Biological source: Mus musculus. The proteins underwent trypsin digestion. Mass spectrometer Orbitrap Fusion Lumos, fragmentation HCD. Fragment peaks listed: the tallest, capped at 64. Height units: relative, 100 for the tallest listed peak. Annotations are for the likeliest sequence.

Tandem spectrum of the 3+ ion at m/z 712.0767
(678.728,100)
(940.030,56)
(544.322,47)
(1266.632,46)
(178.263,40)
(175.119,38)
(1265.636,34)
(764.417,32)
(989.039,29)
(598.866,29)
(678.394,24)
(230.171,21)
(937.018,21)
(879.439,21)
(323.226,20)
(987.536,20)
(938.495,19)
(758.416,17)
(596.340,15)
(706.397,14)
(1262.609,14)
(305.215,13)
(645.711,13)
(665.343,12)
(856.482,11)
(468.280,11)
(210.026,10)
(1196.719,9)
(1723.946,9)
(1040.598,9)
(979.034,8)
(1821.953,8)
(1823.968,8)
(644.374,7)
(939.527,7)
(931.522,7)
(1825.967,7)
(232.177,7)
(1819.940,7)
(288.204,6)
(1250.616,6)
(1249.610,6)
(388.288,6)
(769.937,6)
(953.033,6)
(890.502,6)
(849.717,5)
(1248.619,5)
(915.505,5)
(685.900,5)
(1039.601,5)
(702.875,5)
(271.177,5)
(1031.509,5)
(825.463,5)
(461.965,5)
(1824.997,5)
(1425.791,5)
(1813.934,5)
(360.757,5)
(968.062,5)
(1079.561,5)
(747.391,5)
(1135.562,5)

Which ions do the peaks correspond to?
- 175.119: y1
- 288.204: y2
- 764.417: y6
- 1196.719: y7
- 598.866: y7++
- 1425.791: y9
- 769.937: y10++
- 468.280: b1
- 596.340: b2
- 938.495: b5
- 685.900: b6++
- 271.177: y2-NH3
- 747.391: y6-NH3
- 825.463: y11-NH3++
- 915.505: b10-NH3++
- 706.397: prec-NH3+++
- 305.215: cleaved tag

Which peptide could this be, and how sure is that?
[+304.2071]-YQINDK[+304.2071]PHNQIR
Probability: 99%
Also possible: n/a

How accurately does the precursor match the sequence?
Theoretical m/z = 712.0719, thus error = +6.7 ppm.

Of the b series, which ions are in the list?
b1, b2, b5 and b6.